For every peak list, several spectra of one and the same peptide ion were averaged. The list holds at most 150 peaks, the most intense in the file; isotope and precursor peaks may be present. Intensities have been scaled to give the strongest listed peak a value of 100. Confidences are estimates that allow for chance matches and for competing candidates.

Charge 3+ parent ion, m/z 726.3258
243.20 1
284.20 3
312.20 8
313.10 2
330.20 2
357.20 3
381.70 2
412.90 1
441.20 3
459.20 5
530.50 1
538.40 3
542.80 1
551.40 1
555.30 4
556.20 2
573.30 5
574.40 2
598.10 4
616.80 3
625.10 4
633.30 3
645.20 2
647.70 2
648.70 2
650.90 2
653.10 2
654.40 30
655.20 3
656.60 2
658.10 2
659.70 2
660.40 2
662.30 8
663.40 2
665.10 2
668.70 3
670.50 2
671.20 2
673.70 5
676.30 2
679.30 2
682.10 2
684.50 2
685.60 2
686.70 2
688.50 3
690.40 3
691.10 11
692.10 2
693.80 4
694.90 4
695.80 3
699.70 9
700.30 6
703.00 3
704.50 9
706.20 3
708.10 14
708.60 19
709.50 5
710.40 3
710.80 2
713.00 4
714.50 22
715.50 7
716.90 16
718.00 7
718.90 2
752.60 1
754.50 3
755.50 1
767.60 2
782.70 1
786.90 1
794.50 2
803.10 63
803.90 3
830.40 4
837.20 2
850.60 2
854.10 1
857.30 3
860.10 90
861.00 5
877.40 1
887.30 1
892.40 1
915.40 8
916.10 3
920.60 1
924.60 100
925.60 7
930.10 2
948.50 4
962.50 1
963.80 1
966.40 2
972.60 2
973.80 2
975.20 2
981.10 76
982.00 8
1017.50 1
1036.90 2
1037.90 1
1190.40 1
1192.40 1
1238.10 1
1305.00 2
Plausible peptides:
  DTLENPAIESSYEESEHAR [99%]
PTMs: none
Formula: C90H137N25O38
Monoisotopic mass: 2175.9556 Da
Protein's organism: Schizosaccharomyces pombe
Stretches of unproven order: D1-T2, A7-I8, E9-Y12, E13-R19
Interpreted peaks:
m/z 312.20: b3-H2O
m/z 441.20: b4-H2O
m/z 459.20: b4
m/z 555.30: b5-H2O
m/z 556.20: b5-H2O isotope
m/z 573.30: b5
m/z 574.40: b5 isotope
m/z 654.40: y17^3+
m/z 662.30: y11^2+
m/z 754.50: y13^2+
m/z 803.10: y14^2+
m/z 857.30: y7
m/z 860.10: y15^2+
m/z 924.60: y16^2+
m/z 981.10: y17^2+

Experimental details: Source organism: Schizosaccharomyces pombe. The fragments were produced by CID. Fragments were measured at unit resolution, so match them within 0.5 m/z.